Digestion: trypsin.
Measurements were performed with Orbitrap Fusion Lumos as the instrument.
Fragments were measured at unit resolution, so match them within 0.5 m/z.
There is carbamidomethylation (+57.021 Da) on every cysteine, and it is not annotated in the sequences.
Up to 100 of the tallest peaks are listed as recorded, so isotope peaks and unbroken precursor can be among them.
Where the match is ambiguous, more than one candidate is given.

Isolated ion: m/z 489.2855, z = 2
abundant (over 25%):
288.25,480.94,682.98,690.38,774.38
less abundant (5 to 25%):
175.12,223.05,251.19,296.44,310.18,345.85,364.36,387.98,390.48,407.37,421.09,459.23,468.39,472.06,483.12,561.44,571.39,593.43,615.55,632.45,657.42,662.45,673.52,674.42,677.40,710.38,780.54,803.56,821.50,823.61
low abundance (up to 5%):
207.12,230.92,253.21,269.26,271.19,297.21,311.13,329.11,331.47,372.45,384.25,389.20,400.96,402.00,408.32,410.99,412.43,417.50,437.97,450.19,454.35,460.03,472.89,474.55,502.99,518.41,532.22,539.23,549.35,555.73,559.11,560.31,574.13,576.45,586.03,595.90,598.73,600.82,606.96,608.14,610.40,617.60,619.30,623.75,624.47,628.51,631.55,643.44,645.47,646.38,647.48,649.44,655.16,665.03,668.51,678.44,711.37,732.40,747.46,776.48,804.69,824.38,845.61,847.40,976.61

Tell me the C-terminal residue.
Arginine [R].

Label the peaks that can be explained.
{"175.12": "y1", "288.25": "y2", "571.39": "y5", "421.09": "y7 2+", "251.19": "b2", "407.37": "b3", "561.44": "b5", "690.38": "b6", "803.56": "b7", "710.38": "y6-NH3", "823.61": "y7-NH3", "662.45": "a6", "408.32": "b3 iso1", "711.37": "y6-NH3 iso1", "804.69": "b7 iso1"}

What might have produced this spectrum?
1. HLRPGEIR	almost certain

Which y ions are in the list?
y1, y2, y5 and y7.

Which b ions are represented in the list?
b2, b3, b5, b6 and b7.

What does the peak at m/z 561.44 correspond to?
The signal at m/z 561.44 is annotated b5: the first 5 residues (HLRPG), charge 1+.

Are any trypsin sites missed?
Missed sites: 0.